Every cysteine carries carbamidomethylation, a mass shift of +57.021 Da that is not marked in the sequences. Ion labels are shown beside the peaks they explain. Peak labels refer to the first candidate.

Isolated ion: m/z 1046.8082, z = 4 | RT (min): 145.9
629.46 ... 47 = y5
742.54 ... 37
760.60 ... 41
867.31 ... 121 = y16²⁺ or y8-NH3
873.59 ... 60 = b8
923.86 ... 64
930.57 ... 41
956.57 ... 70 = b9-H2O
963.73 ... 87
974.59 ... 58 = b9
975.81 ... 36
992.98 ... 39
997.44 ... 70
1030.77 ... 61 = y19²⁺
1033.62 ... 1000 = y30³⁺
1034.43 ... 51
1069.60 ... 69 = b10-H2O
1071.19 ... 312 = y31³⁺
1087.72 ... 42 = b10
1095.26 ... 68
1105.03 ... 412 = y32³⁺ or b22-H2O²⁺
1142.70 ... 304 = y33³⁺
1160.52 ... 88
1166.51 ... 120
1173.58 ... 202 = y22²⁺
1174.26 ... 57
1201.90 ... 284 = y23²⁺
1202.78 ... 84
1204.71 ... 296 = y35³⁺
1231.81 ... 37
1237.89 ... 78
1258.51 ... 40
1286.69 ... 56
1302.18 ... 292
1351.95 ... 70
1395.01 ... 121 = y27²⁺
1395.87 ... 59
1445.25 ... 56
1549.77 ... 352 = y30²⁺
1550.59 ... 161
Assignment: AQQFVDALTLPLVSVSLGGVETILSHPATMSHAALPEEVR
ID confidence: 0.90
Intensity explained: 69%
Backbone bonds with an ion: 10 of 39
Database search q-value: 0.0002
Protein: cysteine-S-conjugate beta-lyase (NWMN_0350, A0A0H3K6W7)
Species: Staphylococcus aureus
Residues whose order the peaks leave open: A1-V5, D6-A7, P11-V13, S14-L17, G19-E21, T22-L35, P36-R40

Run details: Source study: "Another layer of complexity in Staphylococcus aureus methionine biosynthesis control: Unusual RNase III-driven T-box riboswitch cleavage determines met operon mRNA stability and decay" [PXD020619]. Sampled organism(s): Staphylococcus aureus subsp. aureus str. Newman. Cleaved with trypsin. MS2 fragmentation method: CID. MS2 resolution: low (0.5 m/z tolerance).